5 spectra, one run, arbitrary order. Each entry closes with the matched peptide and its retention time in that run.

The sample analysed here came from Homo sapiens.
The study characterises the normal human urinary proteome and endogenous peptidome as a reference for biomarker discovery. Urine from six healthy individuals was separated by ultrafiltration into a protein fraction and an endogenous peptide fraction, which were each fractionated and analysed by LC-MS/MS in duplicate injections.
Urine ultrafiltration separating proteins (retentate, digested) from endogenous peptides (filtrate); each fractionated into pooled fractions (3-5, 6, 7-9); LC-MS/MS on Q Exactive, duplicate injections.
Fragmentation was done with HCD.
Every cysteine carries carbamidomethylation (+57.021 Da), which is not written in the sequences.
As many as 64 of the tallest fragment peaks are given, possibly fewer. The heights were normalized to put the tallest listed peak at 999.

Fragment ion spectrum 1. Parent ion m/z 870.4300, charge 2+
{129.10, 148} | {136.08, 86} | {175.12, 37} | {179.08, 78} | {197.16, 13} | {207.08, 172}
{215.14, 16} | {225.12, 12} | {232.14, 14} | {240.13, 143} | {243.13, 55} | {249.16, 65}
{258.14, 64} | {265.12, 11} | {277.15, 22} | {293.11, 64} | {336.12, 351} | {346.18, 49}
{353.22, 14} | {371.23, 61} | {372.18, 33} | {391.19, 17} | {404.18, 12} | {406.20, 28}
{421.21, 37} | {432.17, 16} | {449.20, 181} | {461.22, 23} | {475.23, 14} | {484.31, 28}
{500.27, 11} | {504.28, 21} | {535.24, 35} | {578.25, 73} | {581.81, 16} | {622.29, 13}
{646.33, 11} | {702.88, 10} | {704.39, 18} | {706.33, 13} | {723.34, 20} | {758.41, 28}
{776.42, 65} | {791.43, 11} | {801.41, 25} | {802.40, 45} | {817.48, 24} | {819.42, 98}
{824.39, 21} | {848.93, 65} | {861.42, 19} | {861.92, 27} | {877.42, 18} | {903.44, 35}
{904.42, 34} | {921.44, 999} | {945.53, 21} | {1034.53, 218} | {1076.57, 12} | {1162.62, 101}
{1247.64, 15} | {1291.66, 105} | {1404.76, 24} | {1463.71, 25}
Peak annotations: y1 at 175.12, y2 at 232.14, y3 at 346.18, y4 at 475.23, y5 at 622.29, y6 at 723.34, y7 at 824.39, y8 at 921.44, y8^2+ at 461.22, y9 at 1034.53, y10 at 1162.62, y10^2+ at 581.81, y11 at 1291.66, y11^2+ at 646.33, y12 at 1404.76, y12^2+ at 702.88, b1 at 207.08, b2 at 336.12, b3 at 449.20, b4 at 578.25, b5 at 706.33, b6 at 819.42, y7-NH3^2+ at 404.18, y8-H2O at 903.44, y8-NH3 at 904.42, b6-H2O at 801.41, b6-NH3 at 802.40, a1 at 179.08, a3 at 421.21, a6 at 791.43, p-NH3^2+ at 861.92, int. EI-CO at 215.14, int. EI-H2O at 225.12, int. EK-H2O at 240.13, int. EI at 243.13, int. EK at 258.14, int. IEK-H2O at 353.22, int. IEK at 371.23, int. EIE at 372.18, int. IEKI at 484.31, int. EIEK at 500.27, immonium Y at 136.08
Candidates:
- (+43.01)-YEIEKIPTTFENGR, 99%
Retention time: 36.1 min

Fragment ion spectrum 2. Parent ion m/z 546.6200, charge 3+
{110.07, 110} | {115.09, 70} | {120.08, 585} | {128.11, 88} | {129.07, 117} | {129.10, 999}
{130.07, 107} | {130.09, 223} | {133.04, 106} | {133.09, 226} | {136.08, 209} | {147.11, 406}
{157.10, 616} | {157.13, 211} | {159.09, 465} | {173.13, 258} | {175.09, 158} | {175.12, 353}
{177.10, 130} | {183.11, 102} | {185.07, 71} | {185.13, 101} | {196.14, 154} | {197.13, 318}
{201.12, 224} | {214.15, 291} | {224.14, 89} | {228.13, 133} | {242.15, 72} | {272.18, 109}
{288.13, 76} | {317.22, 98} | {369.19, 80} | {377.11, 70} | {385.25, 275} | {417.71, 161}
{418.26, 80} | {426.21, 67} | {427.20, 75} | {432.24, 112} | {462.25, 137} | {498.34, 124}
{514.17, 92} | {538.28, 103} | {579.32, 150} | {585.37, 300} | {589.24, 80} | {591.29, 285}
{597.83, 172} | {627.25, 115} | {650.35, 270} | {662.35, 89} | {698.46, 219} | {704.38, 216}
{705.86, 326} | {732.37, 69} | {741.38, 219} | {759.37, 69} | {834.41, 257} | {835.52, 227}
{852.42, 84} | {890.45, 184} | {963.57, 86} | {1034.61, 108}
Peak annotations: y1 at 175.12, y3 at 385.25, y4 at 498.34, y5 at 585.37, y6 at 698.46, y7 at 835.52, y7^2+ at 418.26, y8 at 963.57, y9 at 1034.61, y10^2+ at 597.83, y11^2+ at 662.35, y12^2+ at 705.86, y13^2+ at 741.38, b1 at 157.10, b2 at 228.13, b13^2+ at 732.37, a1 at 129.10, int. SEC at 377.11, immonium H at 110.07, immonium C(cam) at 133.04
Candidates:
- (+43.01)-LASECAQHLSLPLR, 99%
Likely also present: VTWIEGVMR/2 at m/z 545.79, with b2 at 201.12, y4 at 462.25, y5 at 591.29, y6 at 704.38, y7 at 890.45
Retention time: 36.8 min

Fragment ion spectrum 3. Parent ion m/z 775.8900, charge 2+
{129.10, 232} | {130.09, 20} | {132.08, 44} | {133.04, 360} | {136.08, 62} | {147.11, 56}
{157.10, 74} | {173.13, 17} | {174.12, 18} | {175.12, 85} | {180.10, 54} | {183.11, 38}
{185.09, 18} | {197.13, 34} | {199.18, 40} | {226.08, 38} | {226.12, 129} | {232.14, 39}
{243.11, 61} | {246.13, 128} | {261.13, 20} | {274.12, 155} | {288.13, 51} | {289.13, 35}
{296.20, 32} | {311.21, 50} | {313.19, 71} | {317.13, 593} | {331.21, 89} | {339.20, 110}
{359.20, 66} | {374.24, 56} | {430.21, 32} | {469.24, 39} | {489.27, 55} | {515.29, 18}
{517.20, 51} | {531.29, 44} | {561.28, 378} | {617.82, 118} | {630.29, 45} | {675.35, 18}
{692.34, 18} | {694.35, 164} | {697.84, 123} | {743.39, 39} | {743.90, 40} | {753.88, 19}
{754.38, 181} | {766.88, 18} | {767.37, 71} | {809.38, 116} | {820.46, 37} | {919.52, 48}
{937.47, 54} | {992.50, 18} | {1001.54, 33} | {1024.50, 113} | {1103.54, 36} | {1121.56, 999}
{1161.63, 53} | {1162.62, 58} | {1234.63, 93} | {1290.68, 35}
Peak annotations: y1 at 175.12, y2 at 232.14, y3 at 331.21, y5 at 531.29, y6 at 694.35, y7 at 809.38, y8 at 937.47, y8^2+ at 469.24, y9 at 1024.50, y10 at 1121.56, y10^2+ at 561.28, y11 at 1234.63, y11^2+ at 617.82, y12^2+ at 697.84, b1 at 157.10, b2 at 317.13, b3 at 430.21, y10-H2O at 1103.54, a1 at 129.10, a2 at 289.13, p-H2O^2+ at 766.88, p-NH3^2+ at 767.37, int. PS at 185.09, int. CL-CO at 246.13, int. CL at 274.12, int. PSK at 313.19, immonium C(cam) at 133.04, immonium Y at 136.08
Candidates:
- (+43.01)-ICLPSKDYAEVGR, 90%
Retention time: 31.5 min

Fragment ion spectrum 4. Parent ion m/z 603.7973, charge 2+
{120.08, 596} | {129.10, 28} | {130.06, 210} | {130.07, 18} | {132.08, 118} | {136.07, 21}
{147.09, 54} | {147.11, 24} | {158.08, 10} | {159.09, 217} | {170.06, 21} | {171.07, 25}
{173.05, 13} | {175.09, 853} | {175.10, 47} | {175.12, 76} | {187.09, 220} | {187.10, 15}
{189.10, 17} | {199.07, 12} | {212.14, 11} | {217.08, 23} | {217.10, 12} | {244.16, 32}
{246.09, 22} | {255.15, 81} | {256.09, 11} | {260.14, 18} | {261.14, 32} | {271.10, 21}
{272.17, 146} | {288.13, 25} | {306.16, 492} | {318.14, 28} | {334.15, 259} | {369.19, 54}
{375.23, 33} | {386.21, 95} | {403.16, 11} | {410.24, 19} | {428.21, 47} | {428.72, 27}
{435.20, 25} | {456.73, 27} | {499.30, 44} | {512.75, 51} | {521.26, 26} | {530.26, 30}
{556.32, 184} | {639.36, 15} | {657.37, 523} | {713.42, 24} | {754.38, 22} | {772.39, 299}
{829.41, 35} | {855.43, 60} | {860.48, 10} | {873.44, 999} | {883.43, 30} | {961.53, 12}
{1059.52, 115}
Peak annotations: y1 at 175.12, y2 at 272.17, y3 at 386.21, y4 at 499.30, y5 at 556.32, y6 at 657.37, y7 at 772.39, y8 at 873.44, y9 at 1059.52, y9^2+ at 530.26, b2 at 334.15, b3 at 435.20, y2-NH3 at 255.15, y3-NH3 at 369.19, y6-H2O at 639.36, y7-H2O at 754.38, y8-H2O at 855.43, y9-H2O^2+ at 521.26, a2 at 306.16, int. WTD at 403.16, immonium F at 120.08, immonium W at 159.09
Candidates:
- FWTDTGINPR, 99%
Retention time: 29.8 min

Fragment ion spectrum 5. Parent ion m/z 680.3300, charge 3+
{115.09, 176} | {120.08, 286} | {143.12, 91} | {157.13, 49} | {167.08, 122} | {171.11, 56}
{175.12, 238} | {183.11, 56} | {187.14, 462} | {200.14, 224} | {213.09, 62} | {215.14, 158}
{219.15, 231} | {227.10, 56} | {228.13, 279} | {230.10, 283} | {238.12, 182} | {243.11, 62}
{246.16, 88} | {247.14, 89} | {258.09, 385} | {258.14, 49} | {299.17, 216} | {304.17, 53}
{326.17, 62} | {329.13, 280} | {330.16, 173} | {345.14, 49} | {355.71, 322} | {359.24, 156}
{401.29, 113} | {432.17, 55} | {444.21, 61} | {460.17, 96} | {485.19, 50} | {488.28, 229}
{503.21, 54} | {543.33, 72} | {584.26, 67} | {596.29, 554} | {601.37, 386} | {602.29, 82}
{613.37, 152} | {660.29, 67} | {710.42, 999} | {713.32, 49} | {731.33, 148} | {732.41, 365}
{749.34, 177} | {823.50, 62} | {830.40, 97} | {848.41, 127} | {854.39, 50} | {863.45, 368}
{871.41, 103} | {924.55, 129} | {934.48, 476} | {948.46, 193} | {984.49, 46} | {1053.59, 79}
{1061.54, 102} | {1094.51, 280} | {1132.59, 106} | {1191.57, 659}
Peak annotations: y1 at 175.12, y2 at 246.16, y3 at 359.24, y4 at 488.28, y5 at 601.37, y6 at 732.41, y7 at 863.45, y8 at 934.48, y9 at 1094.51, y10 at 1191.57, y10^2+ at 596.29, b2 at 247.14, b3 at 304.17, b8 at 749.34, b9 at 848.41, b7-H2O at 660.29, b8-H2O at 731.33, b9-H2O at 830.40, a2 at 219.15, int. AV-CO at 143.12, int. AV at 171.11, int. VGA at 228.13, int. PC-CO at 230.10, int. PC at 258.09, int. SAV at 258.14, int. PCA at 329.13, int. GATD at 345.14, int. PCAM at 460.17, immonium F at 120.08
Candidates:
- FVGATDSAVPCAMMLELAR, 99%
Retention time: 44.3 min